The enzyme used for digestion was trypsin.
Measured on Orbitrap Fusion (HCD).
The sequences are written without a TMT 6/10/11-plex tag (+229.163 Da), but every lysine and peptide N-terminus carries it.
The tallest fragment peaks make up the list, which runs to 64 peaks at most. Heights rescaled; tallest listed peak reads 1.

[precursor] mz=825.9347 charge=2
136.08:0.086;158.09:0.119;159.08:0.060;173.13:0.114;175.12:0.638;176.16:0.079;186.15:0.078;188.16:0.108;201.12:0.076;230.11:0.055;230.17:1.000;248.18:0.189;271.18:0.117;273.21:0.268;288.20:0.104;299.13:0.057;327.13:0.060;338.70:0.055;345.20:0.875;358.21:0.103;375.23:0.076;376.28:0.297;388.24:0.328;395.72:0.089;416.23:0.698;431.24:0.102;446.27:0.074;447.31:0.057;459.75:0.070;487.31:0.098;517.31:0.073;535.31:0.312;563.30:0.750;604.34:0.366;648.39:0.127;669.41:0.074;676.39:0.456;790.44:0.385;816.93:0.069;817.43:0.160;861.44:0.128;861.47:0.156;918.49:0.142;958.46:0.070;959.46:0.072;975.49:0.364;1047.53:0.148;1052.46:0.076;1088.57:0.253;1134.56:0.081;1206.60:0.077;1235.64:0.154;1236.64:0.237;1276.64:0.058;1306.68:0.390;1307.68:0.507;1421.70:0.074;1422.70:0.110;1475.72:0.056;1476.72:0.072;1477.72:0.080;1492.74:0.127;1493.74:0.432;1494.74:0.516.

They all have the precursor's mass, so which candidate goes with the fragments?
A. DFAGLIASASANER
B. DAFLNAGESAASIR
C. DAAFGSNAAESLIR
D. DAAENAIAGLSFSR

B, which is DAFLNAGESAASIR. b and y ions matched in the spectrum: 5 for A, 21 for B, 6 for C and 5 for D.

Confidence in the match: 99%
Fragment annotation: y1-17 = 158.09; int. SA = 159.08; int. SI-28 = 173.13; y1 = 175.12; int. SI = 201.12; int. SAA = 230.11; intact tag = 230.17; y2-17 = 271.18; y2 = 288.20; b1 = 345.20; y3-17 = 358.21; y3 = 375.23; a2 = 388.24; b2 = 416.23; y4 = 446.27; y5 = 517.31; a3 = 535.31; b3 = 563.30; y6 = 604.34; a4 = 648.39; b4 = 676.39; b5 = 790.44; parent-18^2+ = 816.93; parent-17^2+ = 817.43; y9 = 861.44; b6 = 861.47; b7 = 918.49; y10-17 = 958.46; y10-17 iso1 = 959.46; y10 = 975.49; b8 = 1047.53; y11 = 1088.57; b9 = 1134.56; y12 = 1235.64; b11 = 1276.64; y13 = 1306.68; y13 iso1 = 1307.68